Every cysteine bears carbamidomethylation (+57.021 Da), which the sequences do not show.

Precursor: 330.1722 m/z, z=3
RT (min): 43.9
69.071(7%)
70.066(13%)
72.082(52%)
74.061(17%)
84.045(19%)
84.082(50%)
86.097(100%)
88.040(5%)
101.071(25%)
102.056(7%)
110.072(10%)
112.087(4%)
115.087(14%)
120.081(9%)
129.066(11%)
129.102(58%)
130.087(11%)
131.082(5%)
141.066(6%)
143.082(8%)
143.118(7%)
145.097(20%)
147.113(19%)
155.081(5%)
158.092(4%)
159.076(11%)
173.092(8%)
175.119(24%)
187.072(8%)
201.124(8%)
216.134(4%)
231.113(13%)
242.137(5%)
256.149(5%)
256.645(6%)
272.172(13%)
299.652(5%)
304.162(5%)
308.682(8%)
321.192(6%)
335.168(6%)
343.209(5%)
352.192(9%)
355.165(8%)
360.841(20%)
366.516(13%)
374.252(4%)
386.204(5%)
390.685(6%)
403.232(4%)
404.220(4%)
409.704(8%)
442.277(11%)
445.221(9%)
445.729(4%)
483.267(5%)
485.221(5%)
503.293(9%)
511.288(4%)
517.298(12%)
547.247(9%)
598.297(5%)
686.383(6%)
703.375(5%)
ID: VADAEEARK (90%)
Modifications: none | Formula: C40H69N13O16 | Calculated monoisotopic mass: 987.4985 Da | Precursor mass error: -3.8 ppm | Matched intensity: 37% | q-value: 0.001 | Observed mass: 987.495 Da | Residues whose order the peaks leave open: A4-E5, A7-R8
Fragment annotation: 72.08 [Imm-V] | 74.06 [y1(2+)] | 84.05 [Imm-E-H2O] | 84.08 [Imm-K-NH3] | 88.04 [Imm-D] | 102.06 [Imm-E] | 112.09 [Imm-R-NH3] | 129.10 [y1-H2O] | 130.09 [y1-NH3] | 143.12 [a2] | 147.11 [y1] | 352.19 [y6(2+)] | 374.25 [y3] | 409.70 [y7(2+)] | 445.22 [y8(2+)] | 503.29 [y4] | 703.38 [y6]

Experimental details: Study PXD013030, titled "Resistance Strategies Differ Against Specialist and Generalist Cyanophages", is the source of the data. The sample: organism: Synechococcus; treatment: cyanophage infection. Proteins were digested with trypsin. Data were collected with HCD fragmentation on Q Exactive.